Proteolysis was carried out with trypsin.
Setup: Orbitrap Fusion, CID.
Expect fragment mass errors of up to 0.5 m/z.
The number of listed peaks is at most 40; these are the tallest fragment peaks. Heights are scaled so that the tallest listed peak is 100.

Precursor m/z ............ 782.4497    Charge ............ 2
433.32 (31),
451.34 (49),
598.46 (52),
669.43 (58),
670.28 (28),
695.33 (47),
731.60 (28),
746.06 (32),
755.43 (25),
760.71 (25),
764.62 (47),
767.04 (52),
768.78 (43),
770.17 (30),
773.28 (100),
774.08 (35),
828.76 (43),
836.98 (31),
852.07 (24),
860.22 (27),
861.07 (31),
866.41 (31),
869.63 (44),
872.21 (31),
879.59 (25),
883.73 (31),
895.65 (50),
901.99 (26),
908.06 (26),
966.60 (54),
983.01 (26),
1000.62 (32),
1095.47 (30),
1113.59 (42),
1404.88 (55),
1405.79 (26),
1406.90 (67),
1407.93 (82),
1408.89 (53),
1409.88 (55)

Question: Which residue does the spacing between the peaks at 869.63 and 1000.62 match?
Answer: gap=130.99; residue=methionine (M); residue mass=131.04

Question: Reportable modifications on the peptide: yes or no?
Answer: Yes; a TMTpro tag on the N-terminus and a TMTpro tag on K9.

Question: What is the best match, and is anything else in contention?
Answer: [TMTpro]-GAMMSIAFK[TMTpro] [very strong, 99%]

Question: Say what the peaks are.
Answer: p-H2O++ 773.28, y3+ 669.43, b7+ 966.60, y2+ 598.46, b6+ 895.65, y1+ 451.34, b4+ 695.33, y5+ 869.63, b8+ 1113.59, y6+ 1000.62, b2+ 433.32, y3+ iso1 670.28

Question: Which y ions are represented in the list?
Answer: y1, y2, y3, y5 and y6.